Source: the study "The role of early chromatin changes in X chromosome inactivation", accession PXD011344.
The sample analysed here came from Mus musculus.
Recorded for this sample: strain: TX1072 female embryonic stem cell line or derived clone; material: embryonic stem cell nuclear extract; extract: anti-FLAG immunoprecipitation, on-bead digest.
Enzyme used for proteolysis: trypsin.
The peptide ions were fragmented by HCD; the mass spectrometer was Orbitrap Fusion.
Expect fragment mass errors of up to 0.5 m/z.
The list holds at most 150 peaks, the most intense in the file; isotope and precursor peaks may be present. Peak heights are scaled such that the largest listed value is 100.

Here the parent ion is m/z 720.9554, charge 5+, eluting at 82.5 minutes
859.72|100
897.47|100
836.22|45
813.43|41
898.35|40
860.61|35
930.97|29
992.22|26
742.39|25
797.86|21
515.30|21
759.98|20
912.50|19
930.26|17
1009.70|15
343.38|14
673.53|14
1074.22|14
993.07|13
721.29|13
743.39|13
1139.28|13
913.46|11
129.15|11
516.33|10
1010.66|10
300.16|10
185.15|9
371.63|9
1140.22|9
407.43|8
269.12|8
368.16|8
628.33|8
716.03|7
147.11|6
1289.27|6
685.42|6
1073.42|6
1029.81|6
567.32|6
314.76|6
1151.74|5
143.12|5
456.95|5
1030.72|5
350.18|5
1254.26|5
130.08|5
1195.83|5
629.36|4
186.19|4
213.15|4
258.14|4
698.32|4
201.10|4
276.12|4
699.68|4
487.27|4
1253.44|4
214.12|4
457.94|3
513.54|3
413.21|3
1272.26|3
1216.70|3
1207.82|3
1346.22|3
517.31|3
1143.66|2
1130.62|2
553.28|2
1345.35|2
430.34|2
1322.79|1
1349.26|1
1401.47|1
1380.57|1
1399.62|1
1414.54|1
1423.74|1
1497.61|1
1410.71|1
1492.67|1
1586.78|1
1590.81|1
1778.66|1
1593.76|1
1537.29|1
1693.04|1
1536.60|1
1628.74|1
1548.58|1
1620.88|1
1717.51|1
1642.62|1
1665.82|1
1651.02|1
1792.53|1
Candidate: HMVFLGGAVLADIMKDKDNFWMTRQEYQEK (secure)
Modified residues: none | Formula: C161H246N42O46S3 | Calculated monoisotopic mass: 3599.7364 Da | Error: +1.2 ppm | Bond coverage: 16 of 29 | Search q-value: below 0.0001 | Protein match: Actin-related protein 2 (Actr2, P61161) | Position in protein: 352-381 | Order taken from the database: H1-M2, D12-I13, D16-E26, Y27-Q28
Fragment ions: y1-H2O = 129.15; y1 = 147.11; b2 = 269.12; y2 = 276.12; b5++ = 314.76; b6++ = 343.38; b3-H2O = 350.18; b3 = 368.16; b7++ = 371.63; b8++ = 407.43; b9++ = 456.95; a4 = 487.27; b10++ = 513.54; b4 = 515.30; y4 = 567.32; b5 = 628.33; y15+++ = 673.53; b6 = 685.42; b7 = 742.39; b7 isotope = 743.39; y17+++ = 759.98; b8 = 813.43; y19+++ = 836.22; y20+++ = 859.72; y21+++ = 897.47; b9 = 912.50; b9 isotope = 913.46; y22+++ = 930.26; y25+++ = 992.22; y15++ = 1009.70; y26+++ = 1029.81; y16++ = 1073.42; y17++ = 1139.28; y19++ = 1253.44; y21++ = 1345.35